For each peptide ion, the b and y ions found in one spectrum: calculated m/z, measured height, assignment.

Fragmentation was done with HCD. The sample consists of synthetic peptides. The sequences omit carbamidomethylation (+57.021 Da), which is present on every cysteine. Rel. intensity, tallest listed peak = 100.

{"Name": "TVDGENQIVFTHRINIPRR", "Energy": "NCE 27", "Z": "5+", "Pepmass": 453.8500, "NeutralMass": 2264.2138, "ms2": [
  {"mz": 175.12, "intensity": 6, "ann": "y1"},
  {"mz": 201.12, "intensity": 11, "ann": "b2"},
  {"mz": 214.64, "intensity": 1, "ann": "y3²⁺"},
  {"mz": 328.20, "intensity": 1, "ann": "y5²⁺"},
  {"mz": 354.55, "intensity": 1, "ann": "y8³⁺"},
  {"mz": 373.17, "intensity": 2, "ann": "b4"},
  {"mz": 388.24, "intensity": 4, "ann": "y9³⁺"},
  {"mz": 428.27, "intensity": 2, "ann": "y3"},
  {"mz": 437.26, "intensity": 31, "ann": "y10³⁺"},
  {"mz": 462.80, "intensity": 1, "ann": "y7²⁺"},
  {"mz": 470.28, "intensity": 100, "ann": "y11³⁺"},
  {"mz": 502.21, "intensity": 3, "ann": "b5"},
  {"mz": 507.98, "intensity": 39, "ann": "y12³⁺"},
  {"mz": 531.33, "intensity": 2, "ann": "y8²⁺"},
  {"mz": 550.66, "intensity": 5, "ann": "y13³⁺"},
  {"mz": 581.85, "intensity": 5, "ann": "y9²⁺"},
  {"mz": 588.68, "intensity": 5, "ann": "y14³⁺"},
  {"mz": 616.26, "intensity": 1, "ann": "b6"},
  {"mz": 631.69, "intensity": 2, "ann": "y15³⁺"},
  {"mz": 650.70, "intensity": 2, "ann": "y16³⁺"},
  {"mz": 655.38, "intensity": 8, "ann": "y10²⁺"},
  {"mz": 689.04, "intensity": 1, "ann": "y17³⁺"},
  {"mz": 704.92, "intensity": 3, "ann": "y11²⁺"},
  {"mz": 744.32, "intensity": 3, "ann": "b7"},
  {"mz": 761.46, "intensity": 1, "ann": "y12²⁺"}
]}

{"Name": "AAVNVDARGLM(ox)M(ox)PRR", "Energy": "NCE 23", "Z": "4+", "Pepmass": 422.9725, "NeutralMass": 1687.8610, "ms2": [
  {"mz": 143.08, "intensity": 11, "ann": "b2"},
  {"mz": 175.12, "intensity": 1, "ann": "y1"},
  {"mz": 242.15, "intensity": 2, "ann": "b3"},
  {"mz": 350.19, "intensity": 1, "ann": "y8³⁺"},
  {"mz": 356.19, "intensity": 1, "ann": "b4"},
  {"mz": 361.68, "intensity": 1, "ann": "y5²⁺"},
  {"mz": 373.87, "intensity": 13, "ann": "y9³⁺"},
  {"mz": 412.21, "intensity": 3, "ann": "y10³⁺"},
  {"mz": 418.22, "intensity": 1, "ann": "y6²⁺"},
  {"mz": 445.23, "intensity": 8, "ann": "y11³⁺"},
  {"mz": 446.73, "intensity": 1, "ann": "y7²⁺"},
  {"mz": 455.26, "intensity": 1, "ann": "b5"},
  {"mz": 483.25, "intensity": 59, "ann": "y12³⁺"},
  {"mz": 516.27, "intensity": 100, "ann": "y13³⁺"},
  {"mz": 539.95, "intensity": 28, "ann": "y14³⁺"},
  {"mz": 560.30, "intensity": 1, "ann": "y9²⁺"},
  {"mz": 570.29, "intensity": 1, "ann": "b6"},
  {"mz": 617.81, "intensity": 1, "ann": "y10²⁺"},
  {"mz": 667.35, "intensity": 1, "ann": "y11²⁺"},
  {"mz": 724.37, "intensity": 1, "ann": "y12²⁺"}
]}

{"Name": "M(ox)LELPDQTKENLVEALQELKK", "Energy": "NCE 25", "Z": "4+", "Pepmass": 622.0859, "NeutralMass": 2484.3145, "ms2": [
  {"mz": 147.11, "intensity": 35, "ann": "y1"},
  {"mz": 261.13, "intensity": 8, "ann": "b2"},
  {"mz": 275.21, "intensity": 12, "ann": "y2"},
  {"mz": 379.74, "intensity": 10, "ann": "y6²⁺"},
  {"mz": 388.29, "intensity": 13, "ann": "y3"},
  {"mz": 415.26, "intensity": 34, "ann": "y7²⁺"},
  {"mz": 479.78, "intensity": 33, "ann": "y8²⁺"},
  {"mz": 503.25, "intensity": 7, "ann": "b4"},
  {"mz": 514.63, "intensity": 10, "ann": "y13³⁺"},
  {"mz": 517.33, "intensity": 24, "ann": "y4"},
  {"mz": 529.32, "intensity": 14, "ann": "y9²⁺"},
  {"mz": 629.35, "intensity": 9, "ann": "y16³⁺"},
  {"mz": 642.88, "intensity": 10, "ann": "y11²⁺"},
  {"mz": 645.39, "intensity": 58, "ann": "y5"},
  {"mz": 658.31, "intensity": 71, "ann": "b11²⁺"},
  {"mz": 707.40, "intensity": 42, "ann": "y12²⁺"},
  {"mz": 714.86, "intensity": 57, "ann": "b12²⁺"},
  {"mz": 758.48, "intensity": 40, "ann": "y6"},
  {"mz": 764.39, "intensity": 17, "ann": "b13²⁺"},
  {"mz": 771.45, "intensity": 22, "ann": "y13²⁺"},
  {"mz": 828.91, "intensity": 21, "ann": "b14²⁺"},
  {"mz": 864.43, "intensity": 34, "ann": "b15²⁺"},
  {"mz": 958.56, "intensity": 100, "ann": "y8"},
  {"mz": 1049.52, "intensity": 9, "ann": "b18²⁺"}
]}

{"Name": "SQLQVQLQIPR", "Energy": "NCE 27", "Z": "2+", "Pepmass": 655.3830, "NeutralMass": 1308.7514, "ms2": [
  {"mz": 175.12, "intensity": 4, "ann": "y1"},
  {"mz": 216.10, "intensity": 100, "ann": "b2"},
  {"mz": 272.17, "intensity": 77, "ann": "y2"},
  {"mz": 329.18, "intensity": 35, "ann": "b3"},
  {"mz": 385.26, "intensity": 31, "ann": "y3"},
  {"mz": 427.27, "intensity": 2, "ann": "y7²⁺"},
  {"mz": 457.24, "intensity": 23, "ann": "b4"},
  {"mz": 491.30, "intensity": 5, "ann": "y8²⁺"},
  {"mz": 513.31, "intensity": 28, "ann": "y4"},
  {"mz": 547.84, "intensity": 21, "ann": "y9²⁺"},
  {"mz": 556.31, "intensity": 23, "ann": "b5"},
  {"mz": 611.87, "intensity": 2, "ann": "y10²⁺"},
  {"mz": 626.40, "intensity": 36, "ann": "y5"},
  {"mz": 684.37, "intensity": 7, "ann": "b6"},
  {"mz": 754.46, "intensity": 84, "ann": "y6"},
  {"mz": 797.45, "intensity": 9, "ann": "b7"},
  {"mz": 853.53, "intensity": 83, "ann": "y7"},
  {"mz": 925.51, "intensity": 9, "ann": "b8"},
  {"mz": 981.58, "intensity": 62, "ann": "y8"},
  {"mz": 1038.59, "intensity": 10, "ann": "b9"},
  {"mz": 1094.67, "intensity": 47, "ann": "y9"}
]}

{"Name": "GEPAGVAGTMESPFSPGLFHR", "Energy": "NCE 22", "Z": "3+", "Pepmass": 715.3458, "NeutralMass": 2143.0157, "ms2": [
  {"mz": 175.12, "intensity": 6, "ann": "y1"},
  {"mz": 187.07, "intensity": 25, "ann": "b2"},
  {"mz": 355.16, "intensity": 5, "ann": "b4"},
  {"mz": 412.18, "intensity": 5, "ann": "b5"},
  {"mz": 511.25, "intensity": 19, "ann": "b6"},
  {"mz": 529.28, "intensity": 21, "ann": "y9²⁺"},
  {"mz": 572.80, "intensity": 11, "ann": "y10²⁺"},
  {"mz": 726.40, "intensity": 8, "ann": "y6"},
  {"mz": 781.87, "intensity": 23, "ann": "y14²⁺"},
  {"mz": 813.44, "intensity": 8, "ann": "y7"},
  {"mz": 817.39, "intensity": 63, "ann": "y15²⁺"},
  {"mz": 866.93, "intensity": 20, "ann": "y16²⁺"},
  {"mz": 895.44, "intensity": 58, "ann": "y17²⁺"},
  {"mz": 930.96, "intensity": 22, "ann": "y18²⁺"},
  {"mz": 979.48, "intensity": 100, "ann": "y19²⁺"}
]}

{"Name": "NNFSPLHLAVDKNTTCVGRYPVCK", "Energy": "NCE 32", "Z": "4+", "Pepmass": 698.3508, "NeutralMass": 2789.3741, "ms2": [
  {"mz": 136.08, "intensity": 4, "ann": "Imm-Y"},
  {"mz": 147.11, "intensity": 17, "ann": "y1"},
  {"mz": 229.09, "intensity": 83, "ann": "b2"},
  {"mz": 307.14, "intensity": 47, "ann": "y2"},
  {"mz": 376.16, "intensity": 32, "ann": "b3"},
  {"mz": 440.23, "intensity": 2, "ann": "y7²⁺"},
  {"mz": 463.19, "intensity": 4, "ann": "b4"},
  {"mz": 489.76, "intensity": 4, "ann": "y8²⁺"},
  {"mz": 503.26, "intensity": 15, "ann": "y4"},
  {"mz": 528.27, "intensity": 7, "ann": "y13³⁺"},
  {"mz": 566.61, "intensity": 3, "ann": "y14³⁺"},
  {"mz": 569.78, "intensity": 5, "ann": "y9²⁺"},
  {"mz": 604.81, "intensity": 4, "ann": "b11²⁺"},
  {"mz": 620.30, "intensity": 10, "ann": "y10²⁺"},
  {"mz": 623.31, "intensity": 6, "ann": "y16³⁺"},
  {"mz": 661.00, "intensity": 7, "ann": "y17³⁺"},
  {"mz": 666.33, "intensity": 8, "ann": "y5"},
  {"mz": 670.83, "intensity": 15, "ann": "y11²⁺"},
  {"mz": 706.69, "intensity": 62, "ann": "y18³⁺"},
  {"mz": 727.85, "intensity": 31, "ann": "y12²⁺"},
  {"mz": 744.39, "intensity": 10, "ann": "y19³⁺"},
  {"mz": 763.38, "intensity": 4, "ann": "b20³⁺"},
  {"mz": 776.74, "intensity": 100, "ann": "y20³⁺"},
  {"mz": 791.90, "intensity": 25, "ann": "y13²⁺"},
  {"mz": 805.75, "intensity": 85, "ann": "y21³⁺"},
  {"mz": 810.39, "intensity": 3, "ann": "b7"},
  {"mz": 822.43, "intensity": 3, "ann": "y6"},
  {"mz": 849.41, "intensity": 38, "ann": "y14²⁺"},
  {"mz": 854.77, "intensity": 40, "ann": "y22³⁺"},
  {"mz": 879.45, "intensity": 23, "ann": "y7"},
  {"mz": 882.10, "intensity": 4, "ann": "b23³⁺"},
  {"mz": 892.78, "intensity": 3, "ann": "y23³⁺"},
  {"mz": 898.94, "intensity": 22, "ann": "y15²⁺"},
  {"mz": 934.46, "intensity": 62, "ann": "y16²⁺"},
  {"mz": 978.52, "intensity": 10, "ann": "y8"},
  {"mz": 991.00, "intensity": 44, "ann": "y17²⁺"},
  {"mz": 1059.53, "intensity": 22, "ann": "y18²⁺"},
  {"mz": 1116.07, "intensity": 4, "ann": "y19²⁺"},
  {"mz": 1138.55, "intensity": 12, "ann": "y9"},
  {"mz": 1164.60, "intensity": 7, "ann": "y20²⁺"},
  {"mz": 1208.12, "intensity": 2, "ann": "y21²⁺"},
  {"mz": 1208.61, "intensity": 3, "ann": "b11"},
  {"mz": 1239.60, "intensity": 8, "ann": "y10"},
  {"mz": 1340.64, "intensity": 5, "ann": "y11"},
  {"mz": 1454.69, "intensity": 3, "ann": "y12"}
]}

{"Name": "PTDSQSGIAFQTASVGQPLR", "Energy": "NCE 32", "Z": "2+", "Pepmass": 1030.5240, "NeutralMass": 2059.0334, "ms2": [
  {"mz": 175.12, "intensity": 9, "ann": "y1"},
  {"mz": 199.11, "intensity": 9, "ann": "b2"},
  {"mz": 288.20, "intensity": 1, "ann": "y2"},
  {"mz": 314.13, "intensity": 24, "ann": "b3"},
  {"mz": 385.26, "intensity": 28, "ann": "y3"},
  {"mz": 401.17, "intensity": 15, "ann": "b4"},
  {"mz": 513.31, "intensity": 3, "ann": "y4"},
  {"mz": 529.23, "intensity": 16, "ann": "b5"},
  {"mz": 570.34, "intensity": 30, "ann": "y5"},
  {"mz": 616.26, "intensity": 6, "ann": "b6"},
  {"mz": 669.40, "intensity": 8, "ann": "y6"},
  {"mz": 673.28, "intensity": 10, "ann": "b7"},
  {"mz": 756.44, "intensity": 20, "ann": "y7"},
  {"mz": 786.36, "intensity": 11, "ann": "b8"},
  {"mz": 827.47, "intensity": 21, "ann": "y8"},
  {"mz": 857.40, "intensity": 8, "ann": "b9"},
  {"mz": 928.52, "intensity": 32, "ann": "y9"},
  {"mz": 1004.47, "intensity": 2, "ann": "b10"},
  {"mz": 1056.58, "intensity": 36, "ann": "y10"},
  {"mz": 1132.53, "intensity": 1, "ann": "b11"},
  {"mz": 1203.65, "intensity": 59, "ann": "y11"},
  {"mz": 1274.69, "intensity": 100, "ann": "y12"},
  {"mz": 1387.77, "intensity": 16, "ann": "y13"},
  {"mz": 1444.79, "intensity": 37, "ann": "y14"},
  {"mz": 1531.82, "intensity": 42, "ann": "y15"},
  {"mz": 1659.88, "intensity": 8, "ann": "y16"},
  {"mz": 1746.91, "intensity": 7, "ann": "y17"},
  {"mz": 1861.94, "intensity": 3, "ann": "y18"}
]}

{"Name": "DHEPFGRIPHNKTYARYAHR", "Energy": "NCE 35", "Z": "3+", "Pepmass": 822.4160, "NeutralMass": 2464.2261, "ms2": [
  {"mz": 175.12, "intensity": 70, "ann": "y1"},
  {"mz": 253.09, "intensity": 100, "ann": "b2"},
  {"mz": 312.18, "intensity": 3, "ann": "y2"},
  {"mz": 382.14, "intensity": 50, "ann": "b3"},
  {"mz": 383.21, "intensity": 2, "ann": "y3"},
  {"mz": 420.19, "intensity": 3, "ann": "b7²⁺"},
  {"mz": 468.74, "intensity": 3, "ann": "y7²⁺"},
  {"mz": 546.28, "intensity": 6, "ann": "y4"},
  {"mz": 583.31, "intensity": 4, "ann": "y9²⁺"},
  {"mz": 593.79, "intensity": 2, "ann": "b10²⁺"},
  {"mz": 640.34, "intensity": 3, "ann": "y10²⁺"},
  {"mz": 757.39, "intensity": 17, "ann": "y12²⁺"},
  {"mz": 765.38, "intensity": 5, "ann": "b13²⁺"},
  {"mz": 813.93, "intensity": 21, "ann": "y13²⁺"},
  {"mz": 839.38, "intensity": 3, "ann": "b7"},
  {"mz": 882.43, "intensity": 2, "ann": "b15²⁺"},
  {"mz": 920.50, "intensity": 4, "ann": "y15²⁺"},
  {"mz": 952.46, "intensity": 2, "ann": "b8"},
  {"mz": 960.48, "intensity": 3, "ann": "b16²⁺"},
  {"mz": 1042.56, "intensity": 13, "ann": "y17²⁺"},
  {"mz": 1107.08, "intensity": 3, "ann": "y18²⁺"},
  {"mz": 1146.06, "intensity": 9, "ann": "b19²⁺"}
]}

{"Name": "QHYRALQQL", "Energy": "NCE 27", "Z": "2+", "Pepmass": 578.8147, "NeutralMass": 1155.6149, "ms2": [
  {"mz": 132.10, "intensity": 11, "ann": "y1"},
  {"mz": 260.16, "intensity": 44, "ann": "y2"},
  {"mz": 266.12, "intensity": 22, "ann": "b2"},
  {"mz": 385.21, "intensity": 15, "ann": "b6²⁺"},
  {"mz": 388.22, "intensity": 14, "ann": "y3"},
  {"mz": 429.19, "intensity": 8, "ann": "b3"},
  {"mz": 449.24, "intensity": 65, "ann": "b7²⁺"},
  {"mz": 513.27, "intensity": 60, "ann": "b8²⁺"},
  {"mz": 514.79, "intensity": 32, "ann": "y8²⁺"},
  {"mz": 585.29, "intensity": 6, "ann": "b4"},
  {"mz": 656.33, "intensity": 8, "ann": "b5"},
  {"mz": 728.44, "intensity": 25, "ann": "y6"},
  {"mz": 769.41, "intensity": 29, "ann": "b6"},
  {"mz": 891.50, "intensity": 100, "ann": "y7"},
  {"mz": 897.47, "intensity": 71, "ann": "b7"},
  {"mz": 1025.53, "intensity": 4, "ann": "b8"},
  {"mz": 1028.56, "intensity": 5, "ann": "y8"}
]}

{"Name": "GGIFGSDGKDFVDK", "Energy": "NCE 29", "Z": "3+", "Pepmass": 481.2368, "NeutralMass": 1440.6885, "ms2": [
  {"mz": 115.05, "intensity": 3, "ann": "b2"},
  {"mz": 147.11, "intensity": 13, "ann": "y1"},
  {"mz": 228.13, "intensity": 13, "ann": "b3"},
  {"mz": 262.14, "intensity": 17, "ann": "y2"},
  {"mz": 361.21, "intensity": 3, "ann": "y3"},
  {"mz": 375.20, "intensity": 1, "ann": "b4"},
  {"mz": 376.20, "intensity": 1, "ann": "y6²⁺"},
  {"mz": 404.71, "intensity": 9, "ann": "y7²⁺"},
  {"mz": 432.22, "intensity": 1, "ann": "b5"},
  {"mz": 462.23, "intensity": 6, "ann": "y8²⁺"},
  {"mz": 505.74, "intensity": 16, "ann": "y9²⁺"},
  {"mz": 508.28, "intensity": 7, "ann": "y4"},
  {"mz": 534.25, "intensity": 67, "ann": "y10²⁺"},
  {"mz": 607.79, "intensity": 100, "ann": "y11²⁺"},
  {"mz": 623.30, "intensity": 8, "ann": "y5"},
  {"mz": 664.33, "intensity": 3, "ann": "y12²⁺"},
  {"mz": 751.40, "intensity": 2, "ann": "y6"},
  {"mz": 808.42, "intensity": 9, "ann": "y7"},
  {"mz": 923.45, "intensity": 6, "ann": "y8"},
  {"mz": 1010.48, "intensity": 5, "ann": "y9"},
  {"mz": 1067.50, "intensity": 8, "ann": "y10"}
]}

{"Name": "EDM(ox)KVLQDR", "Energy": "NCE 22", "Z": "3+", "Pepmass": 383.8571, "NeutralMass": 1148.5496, "ms2": [
  {"mz": 175.12, "intensity": 8, "ann": "y1"},
  {"mz": 209.61, "intensity": 3, "ann": "y3²⁺"},
  {"mz": 245.08, "intensity": 1, "ann": "b2"},
  {"mz": 266.15, "intensity": 10, "ann": "y4²⁺"},
  {"mz": 290.15, "intensity": 20, "ann": "y2"},
  {"mz": 315.68, "intensity": 1, "ann": "y5²⁺"},
  {"mz": 379.73, "intensity": 14, "ann": "y6²⁺"},
  {"mz": 418.20, "intensity": 100, "ann": "y3"},
  {"mz": 453.25, "intensity": 13, "ann": "y7²⁺"},
  {"mz": 510.76, "intensity": 9, "ann": "y8²⁺"},
  {"mz": 531.29, "intensity": 34, "ann": "y4"},
  {"mz": 619.28, "intensity": 2, "ann": "b5"},
  {"mz": 630.36, "intensity": 4, "ann": "y5"},
  {"mz": 732.36, "intensity": 1, "ann": "b6"},
  {"mz": 758.45, "intensity": 1, "ann": "y6"}
]}